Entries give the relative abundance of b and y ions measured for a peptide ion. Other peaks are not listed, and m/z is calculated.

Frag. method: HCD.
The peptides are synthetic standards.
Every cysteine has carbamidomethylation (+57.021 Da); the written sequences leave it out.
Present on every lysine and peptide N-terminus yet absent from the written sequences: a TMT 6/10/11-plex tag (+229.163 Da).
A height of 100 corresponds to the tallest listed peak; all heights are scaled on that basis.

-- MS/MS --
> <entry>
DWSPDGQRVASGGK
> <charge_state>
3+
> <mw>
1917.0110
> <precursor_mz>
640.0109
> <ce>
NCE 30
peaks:
345.20(12) b1
544.82(100) y9^2
618.31(6) b3
787.42(6) y13^2
830.39(18) b5

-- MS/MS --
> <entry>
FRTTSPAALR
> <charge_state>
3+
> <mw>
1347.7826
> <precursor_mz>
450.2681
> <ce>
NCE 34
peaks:
175.12(92) y1
264.17(51) y5^2
267.17(24) b2^2
288.20(5) y2
307.68(4) y6^2
317.70(7) b3^2
358.21(2) y7^2
359.24(15) y3
368.22(4) b4^2
377.24(8) b1
411.74(23) b5^2
430.28(33) y4
460.26(5) b6^2
486.78(3) y9^2
495.78(62) b7^2
527.33(82) y5
531.30(100) b8^2
587.84(26) b9^2
614.36(19) y6
715.41(9) y7
816.46(7) y8
990.56(3) b7
1061.59(6) b8

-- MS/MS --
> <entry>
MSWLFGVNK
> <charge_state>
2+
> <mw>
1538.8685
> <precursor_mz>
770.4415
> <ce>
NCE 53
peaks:
361.21(93) b1
376.28(18) y1
448.24(100) b2
490.32(12) y2
589.39(2) y3
634.32(27) b3
646.41(4) y4
747.41(9) b4
793.48(2) y5
894.47(2) b5
951.50(1) b6

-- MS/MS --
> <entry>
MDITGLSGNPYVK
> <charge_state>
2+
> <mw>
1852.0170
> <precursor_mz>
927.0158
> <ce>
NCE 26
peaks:
361.21(29) b1
376.28(100) y1
475.34(29) y2
476.24(100) b2
589.32(43) b3
690.37(43) b4
735.46(100) y4
747.39(14) b5
860.47(57) b6
906.52(29) y6
947.51(29) b7
993.56(57) y7
1118.57(71) b9
1163.66(29) y9
1264.71(43) y10
1377.79(43) y11
1477.76(29) b12
1492.82(14) y12